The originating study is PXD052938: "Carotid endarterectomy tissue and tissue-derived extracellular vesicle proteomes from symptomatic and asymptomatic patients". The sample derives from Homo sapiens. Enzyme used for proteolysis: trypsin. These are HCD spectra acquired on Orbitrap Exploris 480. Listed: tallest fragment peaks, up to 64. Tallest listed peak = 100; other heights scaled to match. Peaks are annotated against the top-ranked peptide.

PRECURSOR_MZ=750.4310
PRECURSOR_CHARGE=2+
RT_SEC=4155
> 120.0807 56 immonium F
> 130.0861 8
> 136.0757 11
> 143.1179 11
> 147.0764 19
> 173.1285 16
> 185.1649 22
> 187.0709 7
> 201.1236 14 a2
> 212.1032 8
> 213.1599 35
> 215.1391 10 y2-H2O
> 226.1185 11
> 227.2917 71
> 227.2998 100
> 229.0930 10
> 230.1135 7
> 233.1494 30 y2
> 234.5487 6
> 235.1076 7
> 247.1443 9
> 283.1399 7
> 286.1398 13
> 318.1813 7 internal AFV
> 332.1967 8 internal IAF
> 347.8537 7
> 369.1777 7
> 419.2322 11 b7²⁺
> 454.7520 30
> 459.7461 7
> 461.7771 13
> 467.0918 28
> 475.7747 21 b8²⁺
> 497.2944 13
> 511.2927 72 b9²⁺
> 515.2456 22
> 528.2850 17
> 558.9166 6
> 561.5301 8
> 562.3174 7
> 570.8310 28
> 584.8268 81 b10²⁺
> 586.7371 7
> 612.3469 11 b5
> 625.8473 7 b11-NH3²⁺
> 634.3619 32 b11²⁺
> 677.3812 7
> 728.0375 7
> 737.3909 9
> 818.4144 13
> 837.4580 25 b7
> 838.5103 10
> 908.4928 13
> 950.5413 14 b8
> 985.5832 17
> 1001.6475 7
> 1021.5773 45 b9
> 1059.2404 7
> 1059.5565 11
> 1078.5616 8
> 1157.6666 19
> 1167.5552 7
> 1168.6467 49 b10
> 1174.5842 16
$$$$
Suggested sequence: LDQRVPQIAFVIT (prob. 0.99)
Modified residues: none; Share of listed intensity explained: 41%; Protein: Collagen alpha-3(VI) chain (COL6A3, P12111); Measured neutral mass: 1498.847 Da; Order not fixed by the main ion series: L1-V5, P6-Q7, I12-T13